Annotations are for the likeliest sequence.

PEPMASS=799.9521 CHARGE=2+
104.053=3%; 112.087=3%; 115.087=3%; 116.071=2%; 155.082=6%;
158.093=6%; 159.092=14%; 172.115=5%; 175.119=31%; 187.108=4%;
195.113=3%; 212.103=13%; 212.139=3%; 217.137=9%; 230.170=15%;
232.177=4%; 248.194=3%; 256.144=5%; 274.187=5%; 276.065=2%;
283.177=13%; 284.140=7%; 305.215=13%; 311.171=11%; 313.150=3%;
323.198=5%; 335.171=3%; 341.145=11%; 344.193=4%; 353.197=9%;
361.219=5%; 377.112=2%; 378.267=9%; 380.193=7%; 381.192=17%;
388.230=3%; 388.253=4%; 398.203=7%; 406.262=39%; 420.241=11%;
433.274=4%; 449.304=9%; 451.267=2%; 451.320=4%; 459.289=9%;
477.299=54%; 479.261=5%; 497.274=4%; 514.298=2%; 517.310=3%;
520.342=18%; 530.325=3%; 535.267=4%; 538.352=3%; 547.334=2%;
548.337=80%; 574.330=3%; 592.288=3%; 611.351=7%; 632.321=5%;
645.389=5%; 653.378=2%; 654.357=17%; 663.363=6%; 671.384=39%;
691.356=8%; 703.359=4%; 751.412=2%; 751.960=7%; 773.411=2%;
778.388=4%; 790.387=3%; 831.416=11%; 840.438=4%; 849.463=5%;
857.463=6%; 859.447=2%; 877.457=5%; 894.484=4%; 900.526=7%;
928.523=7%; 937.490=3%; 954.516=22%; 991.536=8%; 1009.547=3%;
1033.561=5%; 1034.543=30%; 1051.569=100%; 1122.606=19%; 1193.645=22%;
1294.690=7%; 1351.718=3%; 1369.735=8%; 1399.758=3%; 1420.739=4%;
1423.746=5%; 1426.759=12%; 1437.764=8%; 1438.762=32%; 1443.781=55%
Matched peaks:
- 175.119: y1 +R
- 274.187: y2 +V
- 361.219: y3 +S
- 517.310: y5 +GV
- 574.330: y6 +G
- 671.384: y7 +P
- 857.463: y8 +W
- 954.516: y9 +P
- 1051.569: y10 +P
- 1122.606: y11 +A
- 1193.645: y12 +A
- 406.262: b1 +[+304.2071]-T
- 477.299: b2 +A
- 548.337: b3 +A
- 645.389: b4 +P
- 928.523: b6 +PW
- 158.093: y1-NH3
- 344.193: y3-NH3
- 653.378: y7-H2O
- 654.357: y7-NH3
- 840.438: y8-NH3
- 937.490: y9-NH3
- 1033.561: y10-H2O
- 1034.543: y10-NH3
- 459.289: b2-H2O
- 530.325: b3-H2O
- 378.267: a1
- 449.304: a2
- 520.342: a3
- 900.526: a6
- 155.082: internal PG
- 187.108: internal VS
- 195.113: internal PP
- 212.103: internal PGG
- 256.144: internal PW-CO
- 284.140: internal PW
- 311.171: internal PGGV
- 381.192: internal PPW
- 398.203: internal PGGVS
- 497.274: internal PGGVSV
- 535.267: internal PPWPG
- 592.288: internal PPWPGG
- 112.087: Imm-R-NH3
- 159.092: Imm-W
- 305.215: tag ion
Sequences that fit:
#1 [+304.2071]-TAAPPWPGGVSVR, secure
Elemental formula: C67[13C]7H116N18[15N]2O19 | Theoretical neutral mass: 1597.8901 Da | Bond coverage: 11 of 12 | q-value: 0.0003 | Protein match: Rab-like protein 6 (RABL6, Q3YEC7) | Measured neutral mass: 1597.890 Da | Residues whose order the peaks leave open: G9-V10

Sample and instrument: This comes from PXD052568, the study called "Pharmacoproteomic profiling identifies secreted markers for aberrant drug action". The sample comes from Homo sapiens. The study profiled the effects of 46 drugs and 8 tool compounds with different levels of liver-injury concern on the secretome of HepaRG hepatocyte-like cells, using TMT-based proteomics. Intracellular thermal proteome profiling was used to link dysregulated mechanisms to extracellular markers. Recorded for this sample: strain: HepaRG. Digestion of the proteins employed trypsin.